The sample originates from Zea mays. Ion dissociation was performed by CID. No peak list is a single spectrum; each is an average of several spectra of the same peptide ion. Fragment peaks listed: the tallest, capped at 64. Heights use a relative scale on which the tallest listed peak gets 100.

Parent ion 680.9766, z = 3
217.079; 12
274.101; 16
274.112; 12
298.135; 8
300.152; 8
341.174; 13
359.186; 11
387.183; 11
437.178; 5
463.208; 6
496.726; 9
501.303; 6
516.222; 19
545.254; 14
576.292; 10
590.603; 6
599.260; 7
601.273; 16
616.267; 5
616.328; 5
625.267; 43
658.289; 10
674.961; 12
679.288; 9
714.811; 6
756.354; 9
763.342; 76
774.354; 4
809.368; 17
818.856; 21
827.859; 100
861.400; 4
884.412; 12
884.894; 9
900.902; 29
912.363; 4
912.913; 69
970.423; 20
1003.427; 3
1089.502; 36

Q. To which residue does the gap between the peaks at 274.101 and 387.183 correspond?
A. The residue mass of leucine or isoleucine (L/I) is 113.084, which matches the gap of 113.082.

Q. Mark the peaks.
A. 496.726 y8(2+); 1089.502 y9 +P; 545.254 y9(2+); 625.267 y10(2+) +C(cam); 763.342 y12(2+) +YI; 827.859 y13(2+) +E; 884.412 y14(2+) +L; 912.913 y15(2+) +G; 970.423 y16(2+) +D; 217.079 b2 +TD; 274.101 b3 +G; 387.183 b4 +L; 516.222 b5 +E; 679.288 b6 +Y; 616.267 y10-H2O(2+); 818.856 y13-H2O(2+); 774.354 b7-H2O; 359.186 a4; 674.961 prec-H2O(3+); 300.152 internal GLE; 437.178 internal YIC(cam); 463.208 internal GLEY

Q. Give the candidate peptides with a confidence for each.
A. TDGLEYIC(cam)PHC(cam)SLANYK [near certain]